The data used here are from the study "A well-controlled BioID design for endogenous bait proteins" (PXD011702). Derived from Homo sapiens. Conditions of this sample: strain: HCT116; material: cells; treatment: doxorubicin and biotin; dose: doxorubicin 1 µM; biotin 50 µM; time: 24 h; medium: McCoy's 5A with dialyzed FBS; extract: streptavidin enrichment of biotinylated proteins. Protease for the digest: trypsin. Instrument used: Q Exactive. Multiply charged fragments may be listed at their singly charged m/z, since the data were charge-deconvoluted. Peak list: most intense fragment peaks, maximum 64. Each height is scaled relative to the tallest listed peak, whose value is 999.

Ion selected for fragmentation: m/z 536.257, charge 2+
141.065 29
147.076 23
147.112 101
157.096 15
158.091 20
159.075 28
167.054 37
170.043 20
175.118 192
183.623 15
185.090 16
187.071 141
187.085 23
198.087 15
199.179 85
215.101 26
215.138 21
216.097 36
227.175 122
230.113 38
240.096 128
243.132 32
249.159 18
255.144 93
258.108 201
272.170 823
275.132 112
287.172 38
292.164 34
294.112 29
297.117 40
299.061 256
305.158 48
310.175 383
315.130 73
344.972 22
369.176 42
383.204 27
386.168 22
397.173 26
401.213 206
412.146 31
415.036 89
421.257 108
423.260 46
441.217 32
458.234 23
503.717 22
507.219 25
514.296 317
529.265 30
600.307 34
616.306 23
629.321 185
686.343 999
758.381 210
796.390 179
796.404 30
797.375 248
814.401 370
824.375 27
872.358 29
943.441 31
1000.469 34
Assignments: {"y1+ +R": 175.118, "y2+ +P": 272.170, "y3+ +E": 401.213, "y4+ +I": 514.296, "y5+ +D": 629.321, "y6+ +G": 686.343, "y7+ +Q": 814.401, "y8+ +E": 943.441, "y9+ +G": 1000.469, "b3+ +AGE": 258.108, "b4+ +Q": 386.168, "y1-NH3+": 158.091, "y2-NH3+": 255.144, "y3-H2O+": 383.204, "y7-H2O+": 796.390, "y7-NH3+": 797.375, "b3-H2O+": 240.096, "a3+": 230.113, "GE-CO internal": 159.075, "GE internal": 187.071, "IE-CO internal": 215.138, "IE internal": 243.132, "GEQ-H2O internal": 297.117, "GEQ internal": 315.130}
Leading candidate: AGEQGDIEPR
How sure: 99%
Close rivals: none in contention
Mods: none | Monoisotopic mass: 1070.4993 Da | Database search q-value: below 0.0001 | Source protein: Ras GTPase-activating protein-binding protein 1 (G3BP1, Q13283) | Species: Homo sapiens | Termini: one end was not made by the enzyme